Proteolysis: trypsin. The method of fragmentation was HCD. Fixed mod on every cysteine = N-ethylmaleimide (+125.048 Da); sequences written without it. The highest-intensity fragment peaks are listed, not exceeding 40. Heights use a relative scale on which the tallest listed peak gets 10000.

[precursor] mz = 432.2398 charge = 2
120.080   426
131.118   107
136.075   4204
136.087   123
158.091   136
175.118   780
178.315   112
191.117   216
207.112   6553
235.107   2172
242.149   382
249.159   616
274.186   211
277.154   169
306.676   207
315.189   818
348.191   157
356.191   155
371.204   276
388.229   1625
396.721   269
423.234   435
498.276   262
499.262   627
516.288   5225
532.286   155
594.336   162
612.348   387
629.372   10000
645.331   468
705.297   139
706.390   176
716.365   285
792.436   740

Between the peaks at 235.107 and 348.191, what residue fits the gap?
The step is 113.084; leucine or isoleucine (L/I) has residue mass 113.084 and matches it.

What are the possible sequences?
1. AYLQNVR	very strong

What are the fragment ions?
136.075: imm Y | 158.091: y1-NH3 | 175.118: y1 | 207.112: a2 | 235.107: b2 | 242.149: int. LQ | 249.159: int. YL-CO | 274.186: y2 | 277.154: int. YL | 306.676: y5-NH3++ | 315.189: y5++ | 348.191: b3 | 356.191: int. LQN | 371.204: y3-NH3 | 388.229: y3 | 396.721: y6++ | 423.234: precursor-H2O++ | 498.276: y4-H2O | 499.262: y4-NH3 | 516.288: y4 | 612.348: y5-NH3 | 629.372: y5 | 792.436: y6